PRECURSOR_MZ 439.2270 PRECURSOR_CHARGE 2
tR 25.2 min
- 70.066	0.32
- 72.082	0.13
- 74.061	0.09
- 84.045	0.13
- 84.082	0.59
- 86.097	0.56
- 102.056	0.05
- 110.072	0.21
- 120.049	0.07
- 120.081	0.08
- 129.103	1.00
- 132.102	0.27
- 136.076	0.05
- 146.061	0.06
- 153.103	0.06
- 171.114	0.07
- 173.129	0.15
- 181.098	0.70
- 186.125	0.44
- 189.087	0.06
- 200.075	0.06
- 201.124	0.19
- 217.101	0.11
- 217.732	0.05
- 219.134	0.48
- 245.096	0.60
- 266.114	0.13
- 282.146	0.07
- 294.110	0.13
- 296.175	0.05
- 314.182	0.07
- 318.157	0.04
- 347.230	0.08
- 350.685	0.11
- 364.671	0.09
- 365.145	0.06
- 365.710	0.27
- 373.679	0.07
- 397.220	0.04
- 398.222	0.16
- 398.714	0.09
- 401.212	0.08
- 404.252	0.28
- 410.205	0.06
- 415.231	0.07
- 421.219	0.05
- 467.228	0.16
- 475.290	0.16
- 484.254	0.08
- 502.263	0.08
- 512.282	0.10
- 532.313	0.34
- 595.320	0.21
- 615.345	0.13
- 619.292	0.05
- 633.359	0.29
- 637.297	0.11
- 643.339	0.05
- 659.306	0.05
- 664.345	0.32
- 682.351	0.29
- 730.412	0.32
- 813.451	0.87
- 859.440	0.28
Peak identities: 132.102 y1; 219.134 y2; 347.230 y3; 404.252 y4; 475.290 y5; 532.313 y6; 633.359 y7; 730.412 y8; 365.710 y8^2; 245.096 b2; 373.679 b8^2; 201.124 y2-H2O; 615.345 y7-H2O; 181.098 b2-CH4SO; 282.146 b3-CH4SO; 410.205 b5-CH4SO; 467.228 b6-CH4SO; 595.320 b7-CH4SO; 682.351 b8-CH4SO; 364.671 b8-H2O^2; 120.049 a1; 217.101 a2; 314.182 internal GAGK; 512.282 internal PTGAGK; 70.066 immonium P; 74.061 immonium T; 84.082 immonium K-NH3; 86.097 immonium L/I
Call: M(ox)PTGAGKSL (very strong)
PTMs: oxidation on M1
Formula: C36H64N10O13S
Error: +2.2 ppm
Share of listed intensity explained: 56%
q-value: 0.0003
Protein: ATP-dependent DNA helicase Q5 (RECQL5, O94762)
Residues: 52-60
Measured neutral mass: 876.439 Da
Order not shown by the fragments: none

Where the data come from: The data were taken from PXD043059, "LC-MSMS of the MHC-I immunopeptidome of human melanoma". Biological source: Homo sapiens. Digestion: none; peptides measured without protease treatment. Spectra from orbitrap.